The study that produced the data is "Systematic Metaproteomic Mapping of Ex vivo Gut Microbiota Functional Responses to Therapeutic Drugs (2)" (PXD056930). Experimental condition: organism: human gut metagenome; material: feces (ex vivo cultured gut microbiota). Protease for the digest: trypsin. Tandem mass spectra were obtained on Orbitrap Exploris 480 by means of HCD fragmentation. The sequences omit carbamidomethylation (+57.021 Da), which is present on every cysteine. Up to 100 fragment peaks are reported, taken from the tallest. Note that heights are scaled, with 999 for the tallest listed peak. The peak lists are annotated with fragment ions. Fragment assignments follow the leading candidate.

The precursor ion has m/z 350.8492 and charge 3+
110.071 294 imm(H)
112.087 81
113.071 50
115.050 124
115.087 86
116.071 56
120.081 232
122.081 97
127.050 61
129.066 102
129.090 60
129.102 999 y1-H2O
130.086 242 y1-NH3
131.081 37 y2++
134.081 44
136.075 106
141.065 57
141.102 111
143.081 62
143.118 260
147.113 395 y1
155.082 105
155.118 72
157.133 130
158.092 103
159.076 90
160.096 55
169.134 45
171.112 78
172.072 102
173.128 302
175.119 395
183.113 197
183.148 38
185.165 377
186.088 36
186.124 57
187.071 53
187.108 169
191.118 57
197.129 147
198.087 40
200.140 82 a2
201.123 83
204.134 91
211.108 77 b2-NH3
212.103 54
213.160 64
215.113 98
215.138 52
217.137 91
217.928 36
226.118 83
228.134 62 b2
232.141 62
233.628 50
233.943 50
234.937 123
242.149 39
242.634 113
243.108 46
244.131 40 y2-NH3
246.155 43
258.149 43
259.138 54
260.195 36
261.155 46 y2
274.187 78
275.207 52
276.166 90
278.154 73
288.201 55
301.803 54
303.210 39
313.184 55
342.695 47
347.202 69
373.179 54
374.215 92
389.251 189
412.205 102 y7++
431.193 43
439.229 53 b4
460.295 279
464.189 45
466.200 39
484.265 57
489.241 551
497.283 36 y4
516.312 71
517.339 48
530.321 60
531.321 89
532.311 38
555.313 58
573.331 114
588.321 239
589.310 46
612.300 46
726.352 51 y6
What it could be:
1) LNPNDHVNK | 0.75